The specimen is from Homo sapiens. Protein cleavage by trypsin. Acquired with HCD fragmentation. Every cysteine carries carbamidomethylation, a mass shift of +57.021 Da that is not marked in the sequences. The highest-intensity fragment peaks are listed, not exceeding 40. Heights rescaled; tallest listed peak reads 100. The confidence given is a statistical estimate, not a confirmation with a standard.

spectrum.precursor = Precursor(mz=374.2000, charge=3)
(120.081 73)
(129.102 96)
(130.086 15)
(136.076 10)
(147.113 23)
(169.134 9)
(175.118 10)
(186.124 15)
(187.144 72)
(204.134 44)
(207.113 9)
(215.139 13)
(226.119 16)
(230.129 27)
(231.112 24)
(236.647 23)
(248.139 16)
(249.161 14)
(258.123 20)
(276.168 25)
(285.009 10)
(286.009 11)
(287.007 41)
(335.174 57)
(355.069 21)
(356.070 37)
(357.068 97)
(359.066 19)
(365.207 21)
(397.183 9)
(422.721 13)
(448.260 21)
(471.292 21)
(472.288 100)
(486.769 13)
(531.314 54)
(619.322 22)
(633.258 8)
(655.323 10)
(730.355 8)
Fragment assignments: 120.081 (F immonium), 129.102 (y1-H2O), 130.086 (y1-NH3), 147.113 (y1), 186.124 (y2-H2O), 204.134 (y2), 276.168 (b2), 335.174 (y3), 397.183 (int(PQGN)), 422.721 (y8++), 448.260 (y4), 486.769 (y9++), 619.322 (y6), 655.323 (b6-NH3), 730.355 (y7-NH3)
Assignment: FKPQGNIMGK at M+1
Conf.: 0.75
Close rivals: FKPQ(deam)GNIMGK 0.15
Protein match: Solute carrier family 15 member 1 (SLC15A1, P46059); Residues: 226-235; Protein's organism: Homo sapiens; Neutral mass: 1119.578 Da (M+1 peak)